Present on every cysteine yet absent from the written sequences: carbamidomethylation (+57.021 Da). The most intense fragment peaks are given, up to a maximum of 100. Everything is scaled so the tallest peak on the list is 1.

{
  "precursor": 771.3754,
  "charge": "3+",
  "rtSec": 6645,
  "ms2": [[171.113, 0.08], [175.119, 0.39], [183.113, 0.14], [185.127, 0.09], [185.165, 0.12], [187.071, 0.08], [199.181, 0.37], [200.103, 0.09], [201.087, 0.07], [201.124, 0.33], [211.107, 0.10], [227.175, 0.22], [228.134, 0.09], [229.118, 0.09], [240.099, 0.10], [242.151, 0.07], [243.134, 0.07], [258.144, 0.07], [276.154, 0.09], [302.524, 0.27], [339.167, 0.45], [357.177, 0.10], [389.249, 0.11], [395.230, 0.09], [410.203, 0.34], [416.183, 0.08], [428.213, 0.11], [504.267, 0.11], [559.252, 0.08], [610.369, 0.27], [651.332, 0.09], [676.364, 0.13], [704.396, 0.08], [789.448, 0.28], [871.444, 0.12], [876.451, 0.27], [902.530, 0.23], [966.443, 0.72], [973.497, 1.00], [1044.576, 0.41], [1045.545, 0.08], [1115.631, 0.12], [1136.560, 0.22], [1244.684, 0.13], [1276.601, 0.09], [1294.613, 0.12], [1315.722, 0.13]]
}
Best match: EVQAMIQAFGTGIGEEFDIEK
Assignment confidence: very high
Molecular formula: C102H158N24O35S
Theoretical neutral mass: 2311.1042 Da
Bonds covered: 11 of 20
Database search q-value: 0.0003
From protein: DNA gyrase subunit B (gyrB, A0AAJ5VBE1)
Measured neutral mass: 2311.104 Da
Order not shown by the fragments: E1-V2, I6-A8, G10-T11, G12-I13, G14-E16, D18-I19, E20-K21
Assigned peaks:
a(2) 201.124
b(2)-H2O 211.107
internal GIG 228.134
b(2) 229.118
y(2)-H2O 258.144
y(2) 276.154
b(3)-H2O 339.167
b(3) 357.177
b(4)-H2O 410.203
b(4) 428.213
y(4) 504.267
b(5) 559.252
y(5) 651.332
b(8) 871.444
y(8) 966.443
y(10) 1136.560
y(12)-H2O 1276.601
y(12) 1294.613

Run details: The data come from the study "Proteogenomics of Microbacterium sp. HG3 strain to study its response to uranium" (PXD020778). Origin (species): Microbacterium sp. The sample: strain: HG3. Digestion protease: trypsin. Instrument = Q Exactive HF.